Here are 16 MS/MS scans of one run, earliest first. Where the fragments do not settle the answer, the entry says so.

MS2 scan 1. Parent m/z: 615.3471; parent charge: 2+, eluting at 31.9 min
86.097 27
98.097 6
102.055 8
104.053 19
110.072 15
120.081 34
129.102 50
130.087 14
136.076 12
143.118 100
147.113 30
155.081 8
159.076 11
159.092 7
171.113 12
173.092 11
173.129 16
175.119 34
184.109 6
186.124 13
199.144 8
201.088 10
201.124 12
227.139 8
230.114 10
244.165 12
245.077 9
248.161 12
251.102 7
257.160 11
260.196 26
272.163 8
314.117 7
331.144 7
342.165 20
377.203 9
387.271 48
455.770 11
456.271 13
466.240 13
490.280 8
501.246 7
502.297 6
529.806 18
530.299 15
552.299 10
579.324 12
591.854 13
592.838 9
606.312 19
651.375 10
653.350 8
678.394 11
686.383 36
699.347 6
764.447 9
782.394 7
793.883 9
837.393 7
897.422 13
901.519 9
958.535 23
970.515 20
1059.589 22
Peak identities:
L/I immonium	86.097
E immonium	102.055
H immonium	110.072
y_1-H2O	129.102
y_1-NH3	130.087
Y immonium	136.076
a_1	143.118
y_1	147.113
int. TG	159.076
b_1	171.113
a_2	244.165
y_2	260.196
b_2	272.163
b_4	466.240
y_9++	530.299
y_4	552.299
b_5	579.324
y_5	651.375
b_6	678.394
y_6	764.447
y_7	901.519
y_8	958.535
b_8	970.515
y_9	1059.589
Shortlist: {"(+57.02)-ITGHLVYELK": 0.85}
Elemental formula: C57H92N14O16; Protein match: Mitochondrial 3-ketoacyl-coa thiolase (PSYICH_LOCUS5255, A0A9P0CQI2); Measured neutral mass: 1228.680 Da

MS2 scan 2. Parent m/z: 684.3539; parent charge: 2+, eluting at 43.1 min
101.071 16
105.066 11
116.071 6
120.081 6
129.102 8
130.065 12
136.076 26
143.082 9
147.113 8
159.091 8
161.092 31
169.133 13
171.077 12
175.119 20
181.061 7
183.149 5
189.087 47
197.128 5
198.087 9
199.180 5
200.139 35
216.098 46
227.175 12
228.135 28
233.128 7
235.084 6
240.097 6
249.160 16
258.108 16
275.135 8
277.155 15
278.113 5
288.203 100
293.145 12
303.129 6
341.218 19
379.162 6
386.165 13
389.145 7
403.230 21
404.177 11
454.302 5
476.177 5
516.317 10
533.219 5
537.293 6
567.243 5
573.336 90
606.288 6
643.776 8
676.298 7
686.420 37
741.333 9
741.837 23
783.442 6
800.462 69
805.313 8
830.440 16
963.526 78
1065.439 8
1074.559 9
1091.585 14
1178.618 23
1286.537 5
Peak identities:
Q immonium	101.071
Y immonium	136.076
a_2	161.092
b_2-H2O	171.077
y_1	175.119
b_2	189.087
int. SQ-H2O	198.087
int. NL-CO	200.139
int. SQ	216.098
int. NL	228.135
b_3-H2O	258.108
int. YN	278.113
y_2	288.203
int. SSQ	303.129
int. SQY	379.162
b_4-H2O	386.165
y_3	403.230
b_4	404.177
y_4	516.317
y_9-H2O++	537.293
b_5	567.243
y_5	573.336
y_6	686.420
y_7-NH3	783.442
y_7	800.462
y_8	963.526
y_9-NH3	1074.559
y_9	1091.585
y_10	1178.618
Shortlist: {"TSSQYNLGLDLR with an M+1 precursor": 0.99}
Elemental formula: C58H95N17O21; Protein match: glutamate dehydrogenase [NAD(P)(+)] (PSYICH_LOCUS13718, A0A9P0D849); Measured neutral mass: 1366.693 Da (M+1 peak)

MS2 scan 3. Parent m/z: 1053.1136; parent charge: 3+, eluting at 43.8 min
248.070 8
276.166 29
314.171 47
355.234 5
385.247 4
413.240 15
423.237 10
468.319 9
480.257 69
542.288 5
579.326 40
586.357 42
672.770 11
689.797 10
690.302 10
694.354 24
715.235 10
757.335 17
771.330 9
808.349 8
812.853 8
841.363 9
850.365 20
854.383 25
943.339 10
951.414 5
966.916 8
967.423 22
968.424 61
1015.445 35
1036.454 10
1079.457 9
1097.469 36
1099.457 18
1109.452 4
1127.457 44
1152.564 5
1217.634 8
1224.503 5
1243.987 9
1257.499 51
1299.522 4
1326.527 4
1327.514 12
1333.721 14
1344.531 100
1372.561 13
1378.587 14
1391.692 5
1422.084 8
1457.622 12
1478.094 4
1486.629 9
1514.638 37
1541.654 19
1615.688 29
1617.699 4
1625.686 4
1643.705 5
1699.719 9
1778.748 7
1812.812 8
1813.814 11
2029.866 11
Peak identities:
int. SC(+57.02)	248.070
y_2	276.166
b_3	314.171
a_4	385.247
b_4	413.240
y_3	423.237
y_4	480.257
b_5	542.288
y_5	579.326
y_11++	672.770
b_12++	689.797
b_12++ iso1	690.302
y_6	694.354
b_13++	771.330
y_14++	808.349
b_14-H2O++	812.853
b_15-H2O++	841.363
b_15++	850.365
y_7	854.383
y_17++	966.916
b_8	967.423
y_8	968.424
y_18++	1015.445
y_9-H2O	1079.457
y_9	1097.469
b_9-H2O	1109.452
b_9	1127.457
b_10	1224.503
y_21++	1243.987
y_10	1257.499
y_22-NH3++	1299.522
y_11-H2O	1326.527
y_11-NH3	1327.514
y_11	1344.531
y_23++	1372.561
b_12	1378.587
y_24++	1422.084
y_12	1457.622
y_25-NH3++	1478.094
y_13	1514.638
b_13	1541.654
y_14	1615.688
b_14-NH3	1625.686
b_15	1699.719
y_15	1778.748
b_16	1812.812
b_16 iso1	1813.814
y_18	2029.866
Shortlist: {"ALEVEQC(+57.02)HC(+57.02)PPGYTGLSC(+57.02)ENC(+57.02)DVGFTR with an M+1 precursor": 0.99}
Elemental formula: C130H198N38O46S4; Protein match: Basement membrane-specific heparan sulfate proteoglycan core protein (PSYICH_LOCUS13547, A0A9P0D2X8); Measured neutral mass: 3156.319 Da (M+1 peak)

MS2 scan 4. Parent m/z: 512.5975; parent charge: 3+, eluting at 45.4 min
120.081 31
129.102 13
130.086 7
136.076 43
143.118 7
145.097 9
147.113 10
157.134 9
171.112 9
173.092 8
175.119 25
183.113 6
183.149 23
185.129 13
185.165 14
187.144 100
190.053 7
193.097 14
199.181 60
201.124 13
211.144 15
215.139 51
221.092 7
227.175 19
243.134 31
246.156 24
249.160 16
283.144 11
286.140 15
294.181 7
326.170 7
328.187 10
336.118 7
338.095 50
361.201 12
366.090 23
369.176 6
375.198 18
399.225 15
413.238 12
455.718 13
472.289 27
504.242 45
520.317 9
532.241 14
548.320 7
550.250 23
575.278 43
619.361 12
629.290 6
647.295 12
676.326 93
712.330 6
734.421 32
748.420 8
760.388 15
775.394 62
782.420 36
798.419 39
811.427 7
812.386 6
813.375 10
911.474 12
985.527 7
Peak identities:
Y immonium	136.076
int. IG-CO	143.118
int. TA-CO	145.097
int. IG	171.112
int. TA	173.092
y_1	175.119
int. VT-H2O	183.113
int. PI-CO	183.149
a_2	187.144
int. GY-CO	193.097
int. VT	201.124
int. PI	211.144
b_2	215.139
int. GY	221.092
y_2	246.156
int. DPI	326.170
int. GYD	336.118
y_3	375.198
y_4	504.242
b_5-H2O	532.241
b_5	550.250
y_5	575.278
b_6-H2O	629.290
y_6	676.326
b_7	760.388
y_7	775.394
y_9	985.527
Shortlist: {"TIGYDPIVTAEEAR with an M+1 precursor": 0.99}
Elemental formula: C67H107N17O24; Protein match: D-3-phosphoglycerate dehydrogenase (PSYICH_LOCUS5887, A0A9P0CTQ6); Measured neutral mass: 1534.771 Da (M+1 peak)

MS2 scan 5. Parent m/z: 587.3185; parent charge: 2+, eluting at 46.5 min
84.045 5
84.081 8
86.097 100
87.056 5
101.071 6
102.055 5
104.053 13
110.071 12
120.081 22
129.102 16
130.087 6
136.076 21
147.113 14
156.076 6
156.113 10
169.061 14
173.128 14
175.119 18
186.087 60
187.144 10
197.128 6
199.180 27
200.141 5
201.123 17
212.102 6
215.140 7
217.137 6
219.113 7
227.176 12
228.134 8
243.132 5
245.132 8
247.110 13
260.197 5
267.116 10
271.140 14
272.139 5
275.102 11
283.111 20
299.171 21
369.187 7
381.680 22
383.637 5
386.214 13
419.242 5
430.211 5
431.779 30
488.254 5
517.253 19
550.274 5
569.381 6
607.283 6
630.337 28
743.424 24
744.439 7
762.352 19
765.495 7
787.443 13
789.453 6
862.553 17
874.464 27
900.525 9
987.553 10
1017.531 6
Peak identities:
Q-NH3 immonium	84.045
L/I immonium	86.097
N immonium	87.056
Q immonium	101.071
M immonium	104.053
b_2-NH3	169.061
y_1	175.119
b_2	186.087
int. LI-CO	199.180
int. PN	212.102
int. IM-CO	217.137
int. LI	227.176
int. IM	245.132
b_3	299.171
y_3-NH3	369.187
y_3	386.214
b_4	430.211
y_4	517.253
y_5	630.337
y_6	743.424
y_7	874.464
y_8	987.553
Shortlist: {"GQIMLIMPNR with an M+1 precursor": 0.99}
Elemental formula: C50H89N15O13S2; Protein match: Tr-type G domain-containing protein (PSYICH_LOCUS9726, A0A9P0D2Z0); Measured neutral mass: 1172.622 Da (M+1 peak)

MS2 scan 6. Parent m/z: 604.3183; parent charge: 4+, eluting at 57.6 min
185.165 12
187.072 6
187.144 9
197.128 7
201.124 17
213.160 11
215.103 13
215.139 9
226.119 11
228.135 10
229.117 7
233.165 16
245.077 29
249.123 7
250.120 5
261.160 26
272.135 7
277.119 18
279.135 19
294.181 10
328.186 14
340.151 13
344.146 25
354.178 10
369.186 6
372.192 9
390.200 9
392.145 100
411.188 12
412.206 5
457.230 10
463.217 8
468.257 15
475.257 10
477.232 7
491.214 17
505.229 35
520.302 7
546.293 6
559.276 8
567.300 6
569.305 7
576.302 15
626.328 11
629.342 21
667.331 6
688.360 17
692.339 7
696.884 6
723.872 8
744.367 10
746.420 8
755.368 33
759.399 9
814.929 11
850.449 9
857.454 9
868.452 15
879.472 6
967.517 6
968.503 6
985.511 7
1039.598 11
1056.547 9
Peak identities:
b_4-NH3++	226.119
b_2	272.135
y_2	294.181
b_3	369.186
b_4	468.257
b_9-H2O++	475.257
b_5	569.305
b_6	626.328
y_5	629.342
y_11++	667.331
y_12++	723.872
y_6	744.367
b_7	755.368
b_8-H2O	850.449
y_7	857.454
b_8	868.452
b_9	967.517
y_8	985.511
y_9	1056.547
Shortlist: {"RDPVTGELVLNYAQIDPTHFK with an M+1 precursor": 0.99}
Elemental formula: C109H169N29O33; Protein match: Moesin/ezrin/radixin homolog 1 (PSYICH_LOCUS12471, A0A9P0D1A4); Measured neutral mass: 2413.244 Da (M+1 peak)

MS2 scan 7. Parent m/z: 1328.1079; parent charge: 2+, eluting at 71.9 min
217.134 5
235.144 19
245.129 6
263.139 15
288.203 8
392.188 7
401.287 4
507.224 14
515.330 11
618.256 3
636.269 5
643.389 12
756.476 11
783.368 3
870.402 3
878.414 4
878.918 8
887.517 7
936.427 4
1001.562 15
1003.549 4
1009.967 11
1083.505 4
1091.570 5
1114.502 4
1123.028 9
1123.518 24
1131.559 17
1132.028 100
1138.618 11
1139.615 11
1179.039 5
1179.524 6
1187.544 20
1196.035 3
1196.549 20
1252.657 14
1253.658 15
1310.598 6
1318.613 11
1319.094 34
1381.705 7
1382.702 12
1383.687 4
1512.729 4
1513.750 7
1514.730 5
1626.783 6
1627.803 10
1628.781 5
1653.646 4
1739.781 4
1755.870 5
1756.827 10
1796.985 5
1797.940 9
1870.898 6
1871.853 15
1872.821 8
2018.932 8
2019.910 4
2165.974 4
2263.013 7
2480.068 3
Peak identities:
a_2	235.144
b_2-H2O	245.129
b_2	263.139
y_2	288.203
b_3	392.188
y_3	401.287
int. PFFD	507.224
y_4	515.330
int. PFFDE	636.269
y_5	643.389
y_6	756.476
b_6	783.368
y_14-NH3++	870.402
y_14++	878.918
y_7	887.517
y_15++	936.427
y_8	1001.562
y_16++	1009.967
y_17++	1083.505
y_18-H2O++	1123.028
y_18-NH3++	1123.518
y_18++	1132.028
y_9	1138.618
y_9 iso1	1139.615
y_19-H2O++	1187.544
y_19++	1196.549
y_10	1252.657
y_10 iso1	1253.658
prec-H2O++	1318.613
prec-NH3++	1319.094
y_11	1381.705
y_11 iso1	1382.702
y_12	1512.729
b_13	1653.646
y_14-NH3	1739.781
y_14	1756.827
y_15	1871.853
y_16	2018.932
y_17	2165.974
y_18	2263.013
b_20	2480.068
Shortlist: {"YVEPFFDEN(+0.98)MENHNMLQNILR with an M+1 precursor": 0.90}
Elemental formula: C117H172N30O37S2; Protein match: Uncharacterized protein (PSYICH_LOCUS10826, A0A9P0CZT8); Measured neutral mass: 2654.201 Da (M+1 peak)

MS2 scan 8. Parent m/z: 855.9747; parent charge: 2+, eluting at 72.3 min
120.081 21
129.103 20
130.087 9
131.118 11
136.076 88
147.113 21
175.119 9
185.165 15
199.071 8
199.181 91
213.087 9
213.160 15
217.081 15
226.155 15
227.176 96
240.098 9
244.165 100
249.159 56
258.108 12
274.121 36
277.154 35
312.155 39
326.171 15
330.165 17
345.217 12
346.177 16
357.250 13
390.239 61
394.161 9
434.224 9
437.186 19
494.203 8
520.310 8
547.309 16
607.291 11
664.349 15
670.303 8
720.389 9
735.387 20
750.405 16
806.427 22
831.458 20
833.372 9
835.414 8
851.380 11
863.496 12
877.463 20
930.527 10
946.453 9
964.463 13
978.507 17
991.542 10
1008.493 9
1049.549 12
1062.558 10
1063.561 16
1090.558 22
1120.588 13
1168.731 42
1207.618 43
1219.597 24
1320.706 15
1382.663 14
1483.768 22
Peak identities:
y_1-H2O	129.103
y_1-NH3	130.087
Y immonium	136.076
y_1	147.113
int. SE-H2O	199.071
a_2	199.181
int. SE	217.081
y_2-H2O	226.155
b_2	227.176
int. EQ-H2O	240.098
y_2	244.165
int. IY-CO	249.159
int. EQ	258.108
int. IY	277.154
int. LSE-H2O	312.155
int. LSE	330.165
y_3	357.250
b_3	390.239
int. TEY	394.161
y_4	520.310
y_6	750.405
y_8	991.542
y_9	1120.588
y_10	1207.618
y_11	1320.706
y_12	1483.768
Shortlist: {"IIYLSEQLTEYIPK with an M+1 precursor": 0.99}
Elemental formula: C81H128N16O24; Protein match: Integrin beta (PSYICH_LOCUS2366, A0A9P0G808); Measured neutral mass: 1709.935 Da (M+1 peak)

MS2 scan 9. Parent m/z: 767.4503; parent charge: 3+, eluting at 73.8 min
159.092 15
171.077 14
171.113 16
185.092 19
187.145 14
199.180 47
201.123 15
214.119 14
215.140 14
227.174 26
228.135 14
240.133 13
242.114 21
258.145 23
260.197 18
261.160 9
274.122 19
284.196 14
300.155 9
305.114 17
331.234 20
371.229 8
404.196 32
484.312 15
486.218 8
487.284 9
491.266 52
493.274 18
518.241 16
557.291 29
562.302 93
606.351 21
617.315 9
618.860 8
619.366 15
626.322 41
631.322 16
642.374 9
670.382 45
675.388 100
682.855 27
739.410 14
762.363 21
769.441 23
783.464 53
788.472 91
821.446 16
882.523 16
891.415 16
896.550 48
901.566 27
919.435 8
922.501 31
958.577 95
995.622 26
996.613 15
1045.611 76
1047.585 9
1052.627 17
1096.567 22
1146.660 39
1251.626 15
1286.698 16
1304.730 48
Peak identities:
int. GL	171.113
a_2	199.180
b_2	227.174
int. KE-H2O	240.133
int. KE	258.145
y_2	260.197
int. GLL	284.196
int. EGL	300.155
y_3	331.234
int. IKE	371.229
b_4	484.312
y_4	491.266
y_5	562.302
b_12-H2O++	618.860
b_12-NH3++	619.366
b_6	670.382
y_6	675.388
b_7	783.464
y_7	788.472
b_8	896.550
y_8	901.566
y_9	958.577
b_9	995.622
y_10	1045.611
b_10	1052.627
y_11	1146.660
y_13	1304.730
Shortlist: {"LIKEEGLLVGTTSGLLLAC(+57.02)ALK with an M+1 precursor": 0.99}
Elemental formula: C103H183N25O31S; Protein match: cystathionine beta-synthase (PSYICH_LOCUS7836, A0A9P0CUV8); Measured neutral mass: 2299.329 Da (M+1 peak)

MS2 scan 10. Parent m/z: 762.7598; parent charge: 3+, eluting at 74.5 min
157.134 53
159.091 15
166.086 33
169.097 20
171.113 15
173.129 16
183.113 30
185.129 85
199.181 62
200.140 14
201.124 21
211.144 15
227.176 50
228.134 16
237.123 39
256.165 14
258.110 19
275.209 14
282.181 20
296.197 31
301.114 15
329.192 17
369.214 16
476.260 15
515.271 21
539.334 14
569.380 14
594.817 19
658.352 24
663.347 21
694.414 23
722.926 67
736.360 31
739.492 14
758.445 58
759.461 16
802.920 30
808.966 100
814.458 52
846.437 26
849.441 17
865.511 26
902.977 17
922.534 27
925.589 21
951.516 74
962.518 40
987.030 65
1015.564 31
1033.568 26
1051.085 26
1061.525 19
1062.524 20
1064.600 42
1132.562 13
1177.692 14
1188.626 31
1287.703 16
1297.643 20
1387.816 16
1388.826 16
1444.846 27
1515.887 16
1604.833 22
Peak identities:
a_2	157.134
W immonium	159.091
int. SL-CO	173.129
int. SL-H2O	183.113
b_2	185.129
int. LL-CO	199.181
int. NL-CO	200.140
int. SL	201.124
int. PL	211.144
int. LL	227.176
int. NL	228.134
b_3	256.165
int. AGE	258.110
int. GEN	301.114
y_3	329.192
y_8++	476.260
y_4	515.271
y_12++	694.414
y_13++	722.926
y_14++	758.445
y_15++	808.966
y_7	814.458
y_16++	865.511
y_17++	922.534
y_8	951.516
y_19++	1015.564
y_20++	1051.085
y_9	1064.600
y_10	1177.692
y_12	1387.816
y_12 iso1	1388.826
y_13	1444.846
y_14	1515.887
Shortlist: {"LAAGENLTAGPLLLHSLVWGPR with an M+1 precursor": 0.90}
Elemental formula: C105H169N29O28; Protein match: UBR-type domain-containing protein (PSYICH_LOCUS7498, A0A9P0GEA6); Measured neutral mass: 2285.258 Da (M+1 peak)

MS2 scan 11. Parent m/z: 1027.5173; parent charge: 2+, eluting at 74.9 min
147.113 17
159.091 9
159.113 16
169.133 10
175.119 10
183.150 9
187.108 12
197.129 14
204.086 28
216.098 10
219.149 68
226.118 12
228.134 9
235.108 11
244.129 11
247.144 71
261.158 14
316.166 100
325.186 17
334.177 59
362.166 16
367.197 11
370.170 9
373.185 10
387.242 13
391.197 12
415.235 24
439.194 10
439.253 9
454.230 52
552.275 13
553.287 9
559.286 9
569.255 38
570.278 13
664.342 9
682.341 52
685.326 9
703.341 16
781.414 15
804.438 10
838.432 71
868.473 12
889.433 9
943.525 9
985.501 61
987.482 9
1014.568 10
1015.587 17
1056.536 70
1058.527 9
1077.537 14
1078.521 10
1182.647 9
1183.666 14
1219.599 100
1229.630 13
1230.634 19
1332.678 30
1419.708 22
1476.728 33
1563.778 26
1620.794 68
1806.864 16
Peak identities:
y_1	147.113
int. SV-CO	159.113
int. SV	187.108
a_2	219.149
int. SVG-H2O	226.118
int. FS	235.108
int. SVG	244.129
b_2	247.144
b_3-H2O	316.166
b_3	334.177
y_3	367.197
int. FSVG	391.197
b_4-H2O	415.235
y_4	454.230
b_6-H2O	559.286
y_5	569.255
y_6	682.341
b_8-H2O	703.341
y_7	781.414
y_8	838.432
y_9	985.501
y_10	1056.536
y_11	1219.599
y_12	1332.678
y_13	1419.708
y_14	1476.728
y_15	1563.778
y_16	1620.794
Shortlist: {"VFSVGSGSIYAFGVLDSGYK with an M+1 precursor": 0.99}
Elemental formula: C96H141N21O29; Protein match: Proteasome subunit beta (PSYICH_LOCUS10432, A0A9P0GI51); Measured neutral mass: 2053.020 Da (M+1 peak)

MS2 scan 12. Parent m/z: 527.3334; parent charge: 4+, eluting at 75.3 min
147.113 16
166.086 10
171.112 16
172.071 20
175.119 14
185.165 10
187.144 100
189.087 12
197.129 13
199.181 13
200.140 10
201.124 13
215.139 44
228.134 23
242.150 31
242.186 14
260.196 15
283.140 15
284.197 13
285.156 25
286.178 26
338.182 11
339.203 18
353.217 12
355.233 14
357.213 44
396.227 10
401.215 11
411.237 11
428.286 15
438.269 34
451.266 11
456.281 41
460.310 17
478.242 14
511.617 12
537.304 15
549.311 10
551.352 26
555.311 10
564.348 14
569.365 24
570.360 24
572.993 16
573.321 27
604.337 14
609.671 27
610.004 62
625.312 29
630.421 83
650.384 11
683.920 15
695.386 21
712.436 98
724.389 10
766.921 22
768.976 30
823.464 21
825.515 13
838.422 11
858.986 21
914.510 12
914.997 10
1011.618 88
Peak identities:
y_1	147.113
int. AV	171.112
int. GN	172.071
y_3++	187.144
b_2-H2O	197.129
int. NI-CO	200.140
int. LS	201.124
b_2	215.139
int. NI	228.134
int. AAV	242.150
y_2-H2O	242.186
y_2	260.196
int. PNA	283.140
int. AVL	284.197
int. LGN	285.156
b_3	286.178
b_4-H2O	339.203
int. LAAV	355.233
b_4	357.213
int. KPNA	411.237
a_5	428.286
b_5-H2O	438.269
b_5	456.281
y_4	460.310
b_6-H2O	551.352
b_6	569.365
y_11++	570.360
y_6	630.421
y_13++	683.920
y_14++	712.436
y_15++	768.976
y_16++	825.515
y_10	1011.618
Shortlist: {"TLAAVLLGNIKPNAVGLSLIK with an M+1 precursor": 0.99}
Elemental formula: C97H173N25O26; Protein match: Glycerol-3-phosphate dehydrogenase [NAD(+)] (PSYICH_LOCUS12069, A0A9P0GG49); Measured neutral mass: 2105.304 Da (M+1 peak)

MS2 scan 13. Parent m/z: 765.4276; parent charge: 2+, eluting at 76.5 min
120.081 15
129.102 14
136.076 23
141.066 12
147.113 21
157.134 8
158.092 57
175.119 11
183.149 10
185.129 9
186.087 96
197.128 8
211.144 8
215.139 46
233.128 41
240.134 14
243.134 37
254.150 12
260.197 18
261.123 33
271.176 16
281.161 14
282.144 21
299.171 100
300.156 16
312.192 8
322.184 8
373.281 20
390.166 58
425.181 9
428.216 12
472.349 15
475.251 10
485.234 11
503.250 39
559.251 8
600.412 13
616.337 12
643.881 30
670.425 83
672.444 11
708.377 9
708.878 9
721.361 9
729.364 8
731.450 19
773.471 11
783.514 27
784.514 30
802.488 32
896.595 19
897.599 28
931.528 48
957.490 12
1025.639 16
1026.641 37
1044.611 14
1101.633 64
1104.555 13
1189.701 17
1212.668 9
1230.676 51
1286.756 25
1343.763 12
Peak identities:
y_1-H2O	129.102
y_1	147.113
int. AL-CO	157.134
a_2	158.092
int. AL	185.129
b_2	186.087
int. LE-CO	215.139
int. LE	243.134
y_2	260.197
a_3	271.176
b_3-H2O	281.161
b_3-NH3	282.144
b_3	299.171
int. LEG	300.156
y_3	373.281
b_4	428.216
y_4	472.349
b_5	485.234
y_5	600.412
y_6	731.450
y_7	802.488
y_8	931.528
y_9	1044.611
y_10	1101.633
y_11-H2O	1212.668
y_11	1230.676
y_12	1343.763
Shortlist: {"NALEGLEAMQVLLK with an M+1 precursor": 0.99}
Elemental formula: C67H117N17O21S; Protein match: histidine--tRNA ligase (PSYICH_LOCUS8868, A0A9P0CZA0); Measured neutral mass: 1528.841 Da (M+1 peak)

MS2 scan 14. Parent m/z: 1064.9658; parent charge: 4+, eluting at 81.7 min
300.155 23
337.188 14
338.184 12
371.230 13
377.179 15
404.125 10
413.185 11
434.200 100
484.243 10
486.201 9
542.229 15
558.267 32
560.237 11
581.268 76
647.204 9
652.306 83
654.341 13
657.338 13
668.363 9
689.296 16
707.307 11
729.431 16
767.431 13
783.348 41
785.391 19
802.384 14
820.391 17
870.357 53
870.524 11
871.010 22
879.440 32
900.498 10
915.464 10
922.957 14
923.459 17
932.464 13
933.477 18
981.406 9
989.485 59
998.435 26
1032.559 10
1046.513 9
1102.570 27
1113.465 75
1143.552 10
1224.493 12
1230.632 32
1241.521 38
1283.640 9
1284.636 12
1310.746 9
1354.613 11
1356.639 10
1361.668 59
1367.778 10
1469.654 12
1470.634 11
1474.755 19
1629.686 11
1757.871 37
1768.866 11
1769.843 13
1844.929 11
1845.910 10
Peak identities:
b_3	300.155
y_3	377.179
int. C(+57.02)DQ	404.125
b_4-H2O	413.185
y_4	434.200
int. PLDC(+57.02)	486.201
b_5-H2O	542.229
b_5	560.237
y_5	581.268
y_6	652.306
b_6-H2O	689.296
b_6	707.307
y_7	783.348
b_7-H2O	802.384
b_7	820.391
b_8-H2O	915.464
b_8	933.477
y_9-NH3	981.406
y_9	998.435
b_9	1032.559
y_10	1113.465
y_11-NH3	1224.493
y_11	1241.521
b_11	1283.640
b_11 iso1	1284.636
y_12	1354.613
y_13	1469.654
y_14	1629.686
Shortlist: {"EGIMEFLLVNHPLDC(+57.02)PIC(+57.02)DQGGEC(+57.02)DLQDQSMAFGSDR with an M+3 precursor": 0.75, "EGIMEFLLVN(+0.98)HPLDC(+57.02)PIC(+57.02)DQGGEC(+57.02)DLQDQSMAFGSDR with an M+2 precursor": 0.20}
Protein match: NADH-ubiquinone oxidoreductase 75 kDa subunit, mitochondrial (PSYICH_LOCUS8781, A0A9P0D0V9); Measured neutral mass: 4255.834 Da (M+3 peak)

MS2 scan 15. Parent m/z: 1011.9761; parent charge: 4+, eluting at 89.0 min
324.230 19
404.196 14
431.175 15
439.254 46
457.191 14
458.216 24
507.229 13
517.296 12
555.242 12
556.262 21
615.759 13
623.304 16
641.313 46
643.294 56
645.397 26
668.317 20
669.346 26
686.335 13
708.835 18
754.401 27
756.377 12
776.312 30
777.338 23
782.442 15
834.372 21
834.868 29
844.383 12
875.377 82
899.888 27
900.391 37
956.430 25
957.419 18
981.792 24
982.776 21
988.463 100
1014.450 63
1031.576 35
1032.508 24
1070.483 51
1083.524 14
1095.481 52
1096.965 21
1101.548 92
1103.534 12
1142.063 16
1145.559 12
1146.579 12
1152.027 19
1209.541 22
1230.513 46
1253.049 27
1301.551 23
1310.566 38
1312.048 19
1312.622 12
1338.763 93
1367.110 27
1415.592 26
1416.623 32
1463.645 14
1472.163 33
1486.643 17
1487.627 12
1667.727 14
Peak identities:
int. ILP	324.230
int. LDSD	431.175
int. PLLD	439.254
int. PETE	457.191
y_4	517.296
int. PETEV	556.262
int. PLLDSD	641.313
y_5	645.397
int. PETEVI	669.346
b_7	776.312
y_13++	777.338
y_14++	834.372
y_14++ iso1	834.868
b_8	875.377
y_15++	899.888
y_15++ iso1	900.391
y_16++	956.430
y_25+++	981.792
b_9	988.463
y_9	1031.576
b_10-H2O	1083.524
y_18++	1095.481
b_10	1101.548
y_10	1146.579
y_19++	1152.027
y_20++	1209.541
y_21++	1253.049
y_22-H2O++	1301.551
y_22++	1310.566
y_23++	1367.110
y_25-NH3++	1463.645
y_25++	1472.163
y_14	1667.727
Shortlist: {"FGDPETEVILPLLDSDLYDIMNSC(+57.02)C(+57.02)DGTLDKQEIK with an M+1 precursor": 0.99}
Elemental formula: C174H275N41O63S3; Protein match: Trifunctional purine biosynthetic protein adenosine-3 (PSYICH_LOCUS6474, A0A9P0CQ12); Measured neutral mass: 4043.875 Da (M+1 peak)

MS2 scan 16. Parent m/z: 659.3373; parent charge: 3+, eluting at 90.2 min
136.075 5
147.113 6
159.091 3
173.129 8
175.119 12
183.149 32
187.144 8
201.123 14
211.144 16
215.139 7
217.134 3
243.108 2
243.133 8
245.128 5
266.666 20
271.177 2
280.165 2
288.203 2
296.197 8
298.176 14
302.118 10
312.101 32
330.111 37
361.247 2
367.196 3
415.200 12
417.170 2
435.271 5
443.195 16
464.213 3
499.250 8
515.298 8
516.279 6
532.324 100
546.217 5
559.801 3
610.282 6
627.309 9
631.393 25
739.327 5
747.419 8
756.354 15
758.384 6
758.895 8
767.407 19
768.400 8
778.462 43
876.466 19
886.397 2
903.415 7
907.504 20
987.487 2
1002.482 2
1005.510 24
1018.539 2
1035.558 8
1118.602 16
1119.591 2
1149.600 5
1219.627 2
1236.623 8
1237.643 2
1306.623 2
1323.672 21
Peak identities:
int. LS-CO	173.129
y_1	175.119
int. LP-CO	183.149
int. LS	201.123
int. LP	211.144
int. PF-CO	217.134
int. NQ	243.108
int. PF	245.128
y_4++	266.666
y_2-NH3	271.177
int. PLS-H2O	280.165
y_2	288.203
int. PLS	298.176
a_3	302.118
b_3-H2O	312.101
b_3	330.111
a_4	415.200
int. SSNQ	417.170
y_3	435.271
b_4	443.195
int. PLSSN	499.250
y_4-NH3	515.298
y_4	532.324
int. PLSSNQ	627.309
y_5	631.393
y_13-NH3++	758.895
y_13++	767.407
y_6	778.462
y_7	907.504
y_8-NH3	1018.539
y_8	1035.558
y_9	1149.600
y_11	1323.672
Shortlist: {"C(+39.99)SVLPLSSNQEFVPFIR": 0.70}
Measured neutral mass: 1974.990 Da

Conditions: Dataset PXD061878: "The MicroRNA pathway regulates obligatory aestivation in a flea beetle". Taxonomy: Psylliodes chrysocephalus. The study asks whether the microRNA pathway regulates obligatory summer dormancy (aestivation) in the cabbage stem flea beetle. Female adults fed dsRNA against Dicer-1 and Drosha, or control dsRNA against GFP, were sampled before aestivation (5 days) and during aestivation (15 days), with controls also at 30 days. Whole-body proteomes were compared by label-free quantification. Whole bodies of four females pooled, urea/thiourea extraction, chloroform/methanol precipitation, trypsin digestion in RapiGest, C18 StageTip cleanup; nano-LC reversed phase on Q Exactive HF, data-dependent top-10 HCD, label-free quantification in MaxQuant. Sample conditions: material: whole body, adult females (pool of 4). Protein digestion was performed with trypsin. The fragmentation method was HCD.